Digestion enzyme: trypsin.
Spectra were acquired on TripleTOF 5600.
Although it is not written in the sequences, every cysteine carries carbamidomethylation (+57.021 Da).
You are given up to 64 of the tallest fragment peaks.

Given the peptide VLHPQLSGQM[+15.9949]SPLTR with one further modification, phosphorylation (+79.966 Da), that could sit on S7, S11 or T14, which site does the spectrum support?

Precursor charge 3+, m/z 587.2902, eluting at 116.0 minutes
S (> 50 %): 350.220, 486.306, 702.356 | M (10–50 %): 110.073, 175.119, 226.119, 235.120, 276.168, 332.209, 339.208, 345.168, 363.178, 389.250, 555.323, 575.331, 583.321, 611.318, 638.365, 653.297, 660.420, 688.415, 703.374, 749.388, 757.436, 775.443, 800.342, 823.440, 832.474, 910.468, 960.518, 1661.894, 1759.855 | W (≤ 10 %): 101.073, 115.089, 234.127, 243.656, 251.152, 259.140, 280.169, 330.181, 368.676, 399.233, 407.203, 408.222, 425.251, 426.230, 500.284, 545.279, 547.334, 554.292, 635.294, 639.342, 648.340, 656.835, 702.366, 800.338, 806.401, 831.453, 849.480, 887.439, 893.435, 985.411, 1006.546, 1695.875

The fragment evidence, y2 at 276.168, y3 at 389.250 and y4 at 486.306, agrees with S11 but not with T14. ion(s): y5 at 653.297, b7 at 775.443 and b9 at 960.518 | fits: S11 | does not fit: S7. Position of the modification: S11. Written out: VLHPQLSGQM[+15.9949]S[+79.9663]PLTR.

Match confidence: confident, 99%
What each peak is:
110.073: imm. H
175.119: y1
226.119: internal-PQ
235.120: internal-HP
243.656: y4(2+)
251.152: internal-LH
259.140: y2-NH3
276.168: y2
332.209: b3-H2O
350.220: b3
363.178: internal-HPQ
389.250: y3
408.222: b8-NH3(2+)
486.306: y4
545.279: b10-H2O(2+)
547.334: a5
554.292: b10(2+)
555.323: y5-H3PO4
575.331: b5
611.318: internal-PQLSGQ
635.294: y5-H2O
653.297: y5
656.835: y12-H3PO4(2+)
660.420: a6
688.415: b6
702.356: y6-H3PO4
757.436: b7-H2O
775.443: b7
800.338: y6
832.474: b8
887.439: y8-H3PO4
960.518: b9
985.411: y8
1759.855: precursor